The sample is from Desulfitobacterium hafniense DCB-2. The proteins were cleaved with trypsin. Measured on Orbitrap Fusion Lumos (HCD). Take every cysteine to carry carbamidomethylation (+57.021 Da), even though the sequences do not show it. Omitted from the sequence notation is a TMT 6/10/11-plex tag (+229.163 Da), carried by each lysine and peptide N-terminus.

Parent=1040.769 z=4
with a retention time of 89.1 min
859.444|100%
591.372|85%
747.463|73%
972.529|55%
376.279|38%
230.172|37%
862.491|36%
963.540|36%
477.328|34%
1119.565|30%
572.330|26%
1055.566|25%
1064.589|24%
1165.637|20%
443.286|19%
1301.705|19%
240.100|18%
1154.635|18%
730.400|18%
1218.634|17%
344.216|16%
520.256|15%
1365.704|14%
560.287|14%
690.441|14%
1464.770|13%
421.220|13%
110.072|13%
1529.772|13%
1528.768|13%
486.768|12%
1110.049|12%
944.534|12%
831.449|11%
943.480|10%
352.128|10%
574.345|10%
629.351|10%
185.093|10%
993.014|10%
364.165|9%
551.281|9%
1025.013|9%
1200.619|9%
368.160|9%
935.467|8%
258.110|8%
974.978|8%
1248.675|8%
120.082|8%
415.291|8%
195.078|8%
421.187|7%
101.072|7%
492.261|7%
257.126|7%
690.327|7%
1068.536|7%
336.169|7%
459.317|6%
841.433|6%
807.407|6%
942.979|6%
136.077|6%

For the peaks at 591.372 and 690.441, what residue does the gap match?
The observed gap, 99.069, agrees with the residue mass of valine (V), 99.068.

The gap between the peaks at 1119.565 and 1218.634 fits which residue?
The match is valine (V): gap 99.069, residue mass 99.068.

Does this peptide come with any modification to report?
Yes. Present: oxidation on M8 and oxidation on M24.

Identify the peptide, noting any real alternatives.
NVEGTEIM(ox)VFYPEHGVSTVQEQQM(ox)TTTDGVNTK
Chance of being right: 0.99
Could also be: -

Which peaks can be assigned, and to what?
Q immonium (101.072), H immonium (110.072), F immonium (120.082), Y immonium (136.077), tag ion (230.172), int. QE-H2O (240.100), int. QQ (257.126), int. QE (258.110), b1+ (344.216), int. PEH (364.165), y1+ (376.279), a2+ (415.291), int. PEHG (421.187), b2+ (443.286), y2-H2O+ (459.317), y2+ (477.328), int. PEHGV (520.256), b3+ (572.330), y3-NH3+ (574.345), y3+ (591.372), b4+ (629.351), y4+ (690.441), b5+ (730.400), y5+ (747.463), a6+ (831.449), b6-H2O+ (841.433), b6+ (859.444), y6+ (862.491), a7+ (944.534), y7+ (963.540), b7+ (972.529), b15++ (974.978), b8-CH4SO+ (1055.566), y8+ (1064.589), b18-NH3++ (1110.049), b8+ (1119.565), b9-CH4SO+ (1154.635), y9+ (1165.637), b9-H2O+ (1200.619), b9+ (1218.634), y10-CH4SO+ (1248.675), b10-CH4SO+ (1301.705), b10+ (1365.704), b11-CH4SO+ (1464.770), b11+ (1528.768), b11+ iso1 (1529.772)